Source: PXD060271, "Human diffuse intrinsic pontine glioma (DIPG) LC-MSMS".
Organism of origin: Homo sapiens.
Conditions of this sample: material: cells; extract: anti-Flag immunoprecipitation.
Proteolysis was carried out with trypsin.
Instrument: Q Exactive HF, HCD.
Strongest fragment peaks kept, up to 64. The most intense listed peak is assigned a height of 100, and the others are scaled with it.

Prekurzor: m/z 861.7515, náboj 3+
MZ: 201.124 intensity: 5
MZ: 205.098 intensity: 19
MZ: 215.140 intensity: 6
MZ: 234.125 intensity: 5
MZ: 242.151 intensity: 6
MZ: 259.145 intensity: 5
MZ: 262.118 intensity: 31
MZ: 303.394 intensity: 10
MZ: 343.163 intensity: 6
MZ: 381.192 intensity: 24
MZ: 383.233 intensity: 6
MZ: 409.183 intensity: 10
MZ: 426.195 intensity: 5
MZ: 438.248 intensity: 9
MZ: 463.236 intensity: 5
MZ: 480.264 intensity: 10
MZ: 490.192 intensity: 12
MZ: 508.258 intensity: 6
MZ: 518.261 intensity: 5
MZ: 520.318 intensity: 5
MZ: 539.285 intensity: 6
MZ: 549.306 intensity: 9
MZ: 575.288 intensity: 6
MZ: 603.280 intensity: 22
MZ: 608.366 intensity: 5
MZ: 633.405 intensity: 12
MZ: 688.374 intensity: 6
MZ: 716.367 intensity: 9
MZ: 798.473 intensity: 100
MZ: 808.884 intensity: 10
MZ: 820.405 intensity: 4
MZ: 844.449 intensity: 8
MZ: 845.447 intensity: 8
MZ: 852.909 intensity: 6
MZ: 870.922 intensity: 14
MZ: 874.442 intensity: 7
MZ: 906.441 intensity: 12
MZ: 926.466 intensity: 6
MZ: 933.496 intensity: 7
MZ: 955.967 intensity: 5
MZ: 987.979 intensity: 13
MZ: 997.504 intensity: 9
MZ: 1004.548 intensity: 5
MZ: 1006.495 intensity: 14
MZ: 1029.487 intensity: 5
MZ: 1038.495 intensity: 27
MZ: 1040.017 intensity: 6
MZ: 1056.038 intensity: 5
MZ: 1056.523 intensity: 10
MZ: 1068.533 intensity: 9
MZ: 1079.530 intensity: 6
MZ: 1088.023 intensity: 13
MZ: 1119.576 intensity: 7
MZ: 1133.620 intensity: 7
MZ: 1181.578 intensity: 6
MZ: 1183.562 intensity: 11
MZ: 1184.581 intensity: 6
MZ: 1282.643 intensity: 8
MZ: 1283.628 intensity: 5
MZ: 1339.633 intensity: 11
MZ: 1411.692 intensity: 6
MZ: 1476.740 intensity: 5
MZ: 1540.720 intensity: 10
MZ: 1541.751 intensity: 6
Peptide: GFGFVTYATVEEVDAAM[Oxidation]NARPH[Carbamidomethyl]K
Conf.: moderate, 70%
Precursor neutral mass: 2582.233 Da
What each peak is:
205.098	b2
234.125	a3
262.118	b3
381.192	a4
409.183	b4
438.248	y3
480.264	a5
508.258	b5
820.405	y14^2
870.922	y15^2
874.442	y16-CH4SO^2
906.441	y16^2
926.466	y7
955.967	y17-CH4SO^2
987.979	y17^2
997.504	y8
1006.495	y18-CH4SO^2
1029.487	y18-H2O^2
1038.495	y18^2
1056.038	y19-CH4SO^2
1068.533	y9
1079.530	y19-NH3^2
1088.023	y19^2
1181.578	y21-NH3^2
1183.562	y10
1282.643	y11
1411.692	y12
1540.720	y13